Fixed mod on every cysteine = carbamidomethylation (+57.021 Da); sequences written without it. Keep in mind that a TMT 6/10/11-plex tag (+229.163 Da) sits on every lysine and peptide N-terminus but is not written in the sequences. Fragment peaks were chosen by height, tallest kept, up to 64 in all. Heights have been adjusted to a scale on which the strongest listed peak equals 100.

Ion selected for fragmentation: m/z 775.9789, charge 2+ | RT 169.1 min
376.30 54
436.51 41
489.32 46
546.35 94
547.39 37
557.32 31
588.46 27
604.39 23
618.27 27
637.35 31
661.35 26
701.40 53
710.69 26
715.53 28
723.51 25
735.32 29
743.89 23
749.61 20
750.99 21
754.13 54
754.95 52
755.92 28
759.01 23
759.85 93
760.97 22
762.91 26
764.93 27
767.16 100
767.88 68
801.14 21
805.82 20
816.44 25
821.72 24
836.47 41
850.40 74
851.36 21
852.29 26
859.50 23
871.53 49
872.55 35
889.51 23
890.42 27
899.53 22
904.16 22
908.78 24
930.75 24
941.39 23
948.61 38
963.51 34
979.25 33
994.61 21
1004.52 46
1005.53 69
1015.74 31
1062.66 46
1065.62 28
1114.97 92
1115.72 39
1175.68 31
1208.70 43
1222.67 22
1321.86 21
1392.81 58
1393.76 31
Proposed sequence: LTQYDIVIK - confident, 99%
Modifications: only the fixed ones | Formula: C67[13C]8H125N13[15N]2O19 | Share of listed intensity explained: 25% | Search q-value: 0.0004 | Species: Rattus norvegicus | Order taken from the database: T2-Y4
Identified fragments: 376.30 (y1) | 489.32 (y2) | 588.46 (y3) | 701.40 (y4) | 735.32 (b4) | 767.16 (p-18^2+) | 816.44 (y5) | 850.40 (b5) | 851.36 (b5 isotope) | 963.51 (b6) | 1062.66 (b7) | 1175.68 (b8) | 1208.70 (y8)

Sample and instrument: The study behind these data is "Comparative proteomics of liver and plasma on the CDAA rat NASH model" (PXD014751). The sample originates from Rattus norvegicus. The sample: strain: Han Wistar (RjHan:WI); time: 12 weeks on diet; diet: CDAA and CSAA animals mixed in one TMT plex. The protein sample was treated with trypsin for digestion. The spectra come from Orbitrap Fusion Lumos, and fragmentation was by CID. Fragment tolerance: 0.5 m/z.